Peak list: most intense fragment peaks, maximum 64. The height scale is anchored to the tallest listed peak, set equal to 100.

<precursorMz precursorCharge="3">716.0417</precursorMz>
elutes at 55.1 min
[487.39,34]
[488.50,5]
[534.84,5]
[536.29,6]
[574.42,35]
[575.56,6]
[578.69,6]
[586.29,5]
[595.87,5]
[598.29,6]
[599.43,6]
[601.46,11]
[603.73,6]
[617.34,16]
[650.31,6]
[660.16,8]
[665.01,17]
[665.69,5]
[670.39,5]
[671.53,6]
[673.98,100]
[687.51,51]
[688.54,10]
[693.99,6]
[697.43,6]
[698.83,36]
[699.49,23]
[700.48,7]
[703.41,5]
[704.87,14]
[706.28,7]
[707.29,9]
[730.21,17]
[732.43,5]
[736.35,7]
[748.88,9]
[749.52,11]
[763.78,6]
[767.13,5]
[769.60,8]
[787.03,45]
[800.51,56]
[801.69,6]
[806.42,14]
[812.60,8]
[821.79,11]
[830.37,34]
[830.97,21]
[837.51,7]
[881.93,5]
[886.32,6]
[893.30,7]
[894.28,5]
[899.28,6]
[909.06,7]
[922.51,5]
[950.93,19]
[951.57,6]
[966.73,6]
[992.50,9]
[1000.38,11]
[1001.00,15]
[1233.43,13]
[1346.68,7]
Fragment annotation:
487.39	y5
488.50	y5 iso1
574.42	y6
575.56	y6 iso1
578.69	y11++
617.34	b12++
650.31	b6
665.01	b13-H2O++
673.98	b13++
687.51	y7
688.54	y7 iso1
699.49	y14++
730.21	b14++
732.43	b7-NH3
748.88	y15++
787.03	b15++
800.51	y8
801.69	y8 iso1
806.42	b8
821.79	b16-H2O++
830.37	b16++
950.93	b19++
1001.00	b20++
1233.43	b12
1346.68	b13
ID: NTDGFDVGNAQNILISGAIVK
Match confidence: confident, 99%
Modified residues: none; Formula: C93H152N26O32; Theoretical neutral mass: 2145.1066 Da; Precursor mass error: -1.5 ppm; Intensity explained: 65%; Cleavages seen: 11 of 20; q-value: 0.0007; Observed mass: 2145.103 Da

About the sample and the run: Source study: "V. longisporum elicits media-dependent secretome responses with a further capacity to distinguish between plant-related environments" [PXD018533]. Material from Verticillium longisporum was analysed. Sample details: strain: Vl43; material: culture supernatant (exoproteome); medium: simulated xylem medium; time: 4 days in test medium after 4 days pre-culture. The proteins were cleaved with trypsin. For these measurements the instrument was LTQ Orbitrap Velos and fragmentation was done by CID. Low-resolution MS/MS; allow 0.5 m/z on fragment masses.